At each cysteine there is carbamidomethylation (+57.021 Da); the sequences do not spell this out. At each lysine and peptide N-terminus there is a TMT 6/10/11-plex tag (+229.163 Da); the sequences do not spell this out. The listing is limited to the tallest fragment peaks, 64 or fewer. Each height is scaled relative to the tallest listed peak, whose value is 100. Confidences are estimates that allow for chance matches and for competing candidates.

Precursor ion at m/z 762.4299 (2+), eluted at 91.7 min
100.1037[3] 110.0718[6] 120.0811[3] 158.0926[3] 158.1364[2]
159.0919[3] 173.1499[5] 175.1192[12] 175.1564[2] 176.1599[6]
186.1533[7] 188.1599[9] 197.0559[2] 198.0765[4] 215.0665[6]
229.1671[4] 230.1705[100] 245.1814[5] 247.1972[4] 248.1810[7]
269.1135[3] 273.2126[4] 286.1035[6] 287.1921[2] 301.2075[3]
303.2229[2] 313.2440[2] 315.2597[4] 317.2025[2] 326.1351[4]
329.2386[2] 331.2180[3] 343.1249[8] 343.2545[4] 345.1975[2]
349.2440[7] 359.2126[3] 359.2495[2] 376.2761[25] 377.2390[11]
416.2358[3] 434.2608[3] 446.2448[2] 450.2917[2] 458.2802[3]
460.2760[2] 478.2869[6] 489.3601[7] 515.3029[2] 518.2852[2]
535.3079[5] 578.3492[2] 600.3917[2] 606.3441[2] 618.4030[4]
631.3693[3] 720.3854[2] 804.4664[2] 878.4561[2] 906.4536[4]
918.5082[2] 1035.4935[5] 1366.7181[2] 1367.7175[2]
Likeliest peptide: FTGANGEEIK [0.99]
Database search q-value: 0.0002; Order not fixed by the main ion series: G6-E7
Interpreted peaks:
100.1037[3][none] 110.0718[6][none] 120.0811[3][immonium F] 158.0926[3][none] 158.1364[2][none]
159.0919[3][none] 173.1499[5][none] 175.1192[12][none] 175.1564[2][none] 176.1599[6][none]
186.1533[7][none] 188.1599[9][none] 197.0559[2][none] 198.0765[4][none] 215.0665[6][none]
229.1671[4][none] 230.1705[100][cleaved tag] 245.1814[5][none] 247.1972[4][none] 248.1810[7][none]
269.1135[3][none] 273.2126[4][none] 286.1035[6][none] 287.1921[2][none] 301.2075[3][none]
303.2229[2][none] 313.2440[2][none] 315.2597[4][none] 317.2025[2][none] 326.1351[4][none]
329.2386[2][none] 331.2180[3][none] 343.1249[8][none] 343.2545[4][none] 345.1975[2][none]
349.2440[7][a1] 359.2126[3][none] 359.2495[2][y1-NH3] 376.2761[25][y1] 377.2390[11][b1]
416.2358[3][none] 434.2608[3][none] 446.2448[2][none] 450.2917[2][a2] 458.2802[3][none]
460.2760[2][b2-H2O] 478.2869[6][b2] 489.3601[7][y2] 515.3029[2][none] 518.2852[2][none]
535.3079[5][b3] 578.3492[2][a4] 600.3917[2][y3-H2O] 606.3441[2][b4] 618.4030[4][y3]
631.3693[3][none] 720.3854[2][b5] 804.4664[2][y5] 878.4561[2][a7] 906.4536[4][b7]
918.5082[2][y6] 1035.4935[5][b8] 1366.7181[2][none] 1367.7175[2][none]

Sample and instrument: Derived from Emiliania huxleyi. Cells sonicated in SDS buffer, FASP/on-filter tryptic digest, TMT labelling, C18 desalting; nanoLC (EASY-nLC 1000, C18, 4 h gradient) on Q Exactive HF. Digestion of the proteins employed trypsin. How were the spectra acquired? On Q Exactive HF, using HCD.